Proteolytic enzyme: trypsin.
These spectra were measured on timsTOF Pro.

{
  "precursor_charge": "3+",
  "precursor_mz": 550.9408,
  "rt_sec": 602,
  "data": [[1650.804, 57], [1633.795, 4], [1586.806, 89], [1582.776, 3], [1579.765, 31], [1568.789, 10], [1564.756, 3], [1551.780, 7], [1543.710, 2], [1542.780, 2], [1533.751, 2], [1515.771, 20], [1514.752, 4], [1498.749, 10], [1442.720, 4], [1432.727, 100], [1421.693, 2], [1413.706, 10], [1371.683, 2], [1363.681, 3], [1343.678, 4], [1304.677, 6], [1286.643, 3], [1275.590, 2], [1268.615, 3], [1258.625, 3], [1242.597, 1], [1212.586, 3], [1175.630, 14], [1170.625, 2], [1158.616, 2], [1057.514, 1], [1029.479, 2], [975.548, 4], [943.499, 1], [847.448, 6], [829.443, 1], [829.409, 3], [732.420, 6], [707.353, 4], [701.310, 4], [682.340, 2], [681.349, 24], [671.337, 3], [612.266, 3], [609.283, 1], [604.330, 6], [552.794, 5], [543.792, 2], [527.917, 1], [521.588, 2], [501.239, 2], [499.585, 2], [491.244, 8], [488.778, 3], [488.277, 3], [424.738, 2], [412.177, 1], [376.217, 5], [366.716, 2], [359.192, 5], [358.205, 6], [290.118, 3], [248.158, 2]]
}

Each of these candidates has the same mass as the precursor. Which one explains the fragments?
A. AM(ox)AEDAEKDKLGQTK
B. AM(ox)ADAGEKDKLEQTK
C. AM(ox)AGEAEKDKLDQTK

C, that is, AM(ox)AGEAEKDKLDQTK.

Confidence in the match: confident
Fragment annotation:
- 248.158: y2
- 376.217: y3
- 491.244: y4
- 604.330: y5
- 732.420: y6
- 366.716: y6 2+
- 847.448: y7
- 975.548: y8
- 488.277: y8 2+
- 552.794: y9 2+
- 1175.630: y10
- 1304.677: y11
- 681.349: y12 2+
- 1432.727: y13
- 1579.765: y14
- 290.118: b3
- 1275.590: b12
- 358.205: y3-H2O
- 359.192: y3-NH3
- 829.443: y7-H2O
- 543.792: y9-H2O 2+
- 1343.678: y12-H2O
- 1515.771: y14-CH4SO
- 612.266: b7-CH4SO
- 1029.479: b10-H2O
- 1650.804: p
- 488.778: y8 2+ M+1